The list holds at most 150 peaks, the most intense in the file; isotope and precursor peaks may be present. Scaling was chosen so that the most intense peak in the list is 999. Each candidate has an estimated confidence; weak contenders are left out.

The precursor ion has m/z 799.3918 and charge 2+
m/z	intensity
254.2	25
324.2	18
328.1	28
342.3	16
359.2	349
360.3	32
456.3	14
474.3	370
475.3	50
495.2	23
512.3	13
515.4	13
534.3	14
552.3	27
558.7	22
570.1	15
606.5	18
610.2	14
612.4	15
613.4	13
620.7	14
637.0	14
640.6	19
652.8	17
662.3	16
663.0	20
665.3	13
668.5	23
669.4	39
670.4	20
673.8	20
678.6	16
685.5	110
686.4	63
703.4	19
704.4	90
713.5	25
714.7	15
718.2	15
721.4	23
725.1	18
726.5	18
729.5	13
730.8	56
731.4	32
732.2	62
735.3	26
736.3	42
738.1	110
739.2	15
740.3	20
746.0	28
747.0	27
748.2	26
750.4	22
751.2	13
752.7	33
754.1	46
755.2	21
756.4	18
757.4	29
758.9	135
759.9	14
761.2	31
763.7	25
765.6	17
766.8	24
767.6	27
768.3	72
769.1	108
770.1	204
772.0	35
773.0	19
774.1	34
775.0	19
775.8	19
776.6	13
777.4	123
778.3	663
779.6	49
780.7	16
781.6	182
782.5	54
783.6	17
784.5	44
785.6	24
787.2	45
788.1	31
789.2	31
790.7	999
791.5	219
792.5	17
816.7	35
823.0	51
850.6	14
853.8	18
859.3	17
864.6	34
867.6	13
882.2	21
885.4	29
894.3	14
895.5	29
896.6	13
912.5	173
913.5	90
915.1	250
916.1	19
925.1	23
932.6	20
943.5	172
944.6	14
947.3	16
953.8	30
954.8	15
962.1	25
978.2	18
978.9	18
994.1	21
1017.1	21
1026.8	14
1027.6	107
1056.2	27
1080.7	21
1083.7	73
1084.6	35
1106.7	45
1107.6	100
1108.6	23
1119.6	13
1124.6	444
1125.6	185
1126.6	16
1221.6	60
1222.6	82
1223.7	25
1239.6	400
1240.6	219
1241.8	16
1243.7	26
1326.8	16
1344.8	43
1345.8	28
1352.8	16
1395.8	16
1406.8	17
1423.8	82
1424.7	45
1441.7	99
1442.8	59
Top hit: RPTC(cam)PTAQPDDLAR (0.99)
Mods: carbamidomethylation on C4
Elemental formula: C65H108N22O23S
Calculated monoisotopic mass: 1596.7678 Da
Intensity explained: 49%
Bonds covered: 10 of 13
From protein: U3 small nucleolar RNA-associated protein 22 (CHLRE_07g332800v5, A0A2K3DK03)
Residues: 652-665
Organism: Chlamydomonas reinhardtii
Measured neutral mass: 1596.769 Da
Order not shown by the fragments: P5-T6, P9-D10, L12-A13
Peak identities: 254.2 -> b2, 359.2 -> y3, 360.3 -> y3 isotope, 474.3 -> y4, 475.3 -> y4 isotope, 669.4 -> y6-NH3, 670.4 -> y6-NH3 isotope, 685.5 -> a6, 686.4 -> y6, 713.5 -> b6, 714.7 -> b6 isotope, 721.4 -> y13 2+, 784.5 -> b7, 785.6 -> b7 isotope, 790.7 -> parent-H2O 2+, 885.4 -> y8, 895.5 -> b8-NH3, 896.6 -> b8-NH3 isotope, 912.5 -> b8, 913.5 -> b8 isotope, 1083.7 -> y10, 1084.6 -> y10 isotope, 1107.6 -> b10-NH3, 1108.6 -> b10-NH3 isotope, 1124.6 -> b10, 1125.6 -> b10 isotope, 1221.6 -> b11-H2O, 1222.6 -> b11-NH3, 1223.7 -> b11-NH3 isotope, 1239.6 -> b11, 1240.6 -> b11 isotope, 1243.7 -> y11, 1344.8 -> y12, 1345.8 -> y12 isotope, 1423.8 -> b13, 1441.7 -> y13, 1442.8 -> y13 isotope

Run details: The biological source of the sample is Chlamydomonas reinhardtii. Recorded for this sample: run type: fraction series; strain: UTEX 2337 (cell wall-less); material: whole cells; extract: nuclear extract (CelLytic PN kit); method: size exclusion fractionation (BioSep-SEC-s4000), Orbitrap Fusion; fraction: 27. Digestion was done with trypsin. Expect fragment mass errors of up to 0.5 m/z.